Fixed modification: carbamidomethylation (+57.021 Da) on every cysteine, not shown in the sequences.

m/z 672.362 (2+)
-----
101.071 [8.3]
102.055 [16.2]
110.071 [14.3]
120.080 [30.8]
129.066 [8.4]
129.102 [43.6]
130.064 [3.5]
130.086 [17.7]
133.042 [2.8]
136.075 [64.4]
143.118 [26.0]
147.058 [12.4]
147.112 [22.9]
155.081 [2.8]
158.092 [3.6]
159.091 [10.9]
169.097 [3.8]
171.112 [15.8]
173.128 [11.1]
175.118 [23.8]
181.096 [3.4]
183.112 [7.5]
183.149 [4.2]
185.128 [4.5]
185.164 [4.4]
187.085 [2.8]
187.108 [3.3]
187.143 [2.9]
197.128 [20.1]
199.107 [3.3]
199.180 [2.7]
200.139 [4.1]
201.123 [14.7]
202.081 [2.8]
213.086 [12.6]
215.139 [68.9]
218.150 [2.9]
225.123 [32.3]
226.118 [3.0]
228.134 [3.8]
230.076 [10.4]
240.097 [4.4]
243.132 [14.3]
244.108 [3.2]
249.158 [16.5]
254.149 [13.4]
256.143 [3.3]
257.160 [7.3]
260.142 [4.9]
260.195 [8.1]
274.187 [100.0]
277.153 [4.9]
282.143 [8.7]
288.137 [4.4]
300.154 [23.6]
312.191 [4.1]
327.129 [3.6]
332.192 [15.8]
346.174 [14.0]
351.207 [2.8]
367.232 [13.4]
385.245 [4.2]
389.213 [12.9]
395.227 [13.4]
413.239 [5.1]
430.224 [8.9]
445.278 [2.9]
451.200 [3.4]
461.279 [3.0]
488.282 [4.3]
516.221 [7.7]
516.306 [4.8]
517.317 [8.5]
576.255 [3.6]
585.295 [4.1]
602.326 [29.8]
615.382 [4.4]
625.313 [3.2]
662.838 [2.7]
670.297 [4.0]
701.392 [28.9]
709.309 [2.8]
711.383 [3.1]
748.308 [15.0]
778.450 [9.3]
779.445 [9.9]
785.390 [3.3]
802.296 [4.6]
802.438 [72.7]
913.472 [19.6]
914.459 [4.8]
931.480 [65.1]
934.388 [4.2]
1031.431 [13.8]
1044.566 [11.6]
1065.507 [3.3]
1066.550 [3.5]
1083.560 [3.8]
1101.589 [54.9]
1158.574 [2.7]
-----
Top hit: ELGLETVNVDVR
Certainty: almost certain, 99%
Modified residues: none; Molecular formula: C57H98N16O21; Calculated mass: 1342.7092 Da; Matched intensity: 55%; Bonds covered: 10 of 11; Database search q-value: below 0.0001; Source protein: SRCR domain-containing protein (MEDL_37353, A0A8S3SWP0); Position in protein: 326-337; Precursor neutral mass: 1342.709 Da; Order taken from the database: E1-L2
Matched peaks:
a1 102.055
int. LG-CO 143.118
y1-NH3 158.092
int. LG 171.112
int. TV-CO 173.128
y1 175.118
int. TV-H2O 183.112
int. TV 201.123
a2 215.139
b2-H2O 225.123
b2 243.132
y2-NH3 257.160
y2 274.187
b3-H2O 282.143
b3 300.154
a4 385.245
y3 389.213
b4-H2O 395.227
b4 413.239
y4 488.282
y5-NH3 585.295
y5 602.326
b6-H2O 625.313
y6 701.392
y7 802.438
y8-H2O 913.472
y8-NH3 914.459
y8 931.480
y9 1044.566
y10 1101.589

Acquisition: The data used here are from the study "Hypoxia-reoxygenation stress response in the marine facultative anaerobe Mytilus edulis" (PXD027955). In terms of species, the sample is from Mytilus edulis. Experimental condition: material: digestive gland mitochondria; extract: phosphoprotein enrichment; treatment: hypoxia-reoxygenation (10 min anoxia, 15 min reoxygenation). Proteins were subjected to digestion with trypsin. Source instrument: Q Exactive.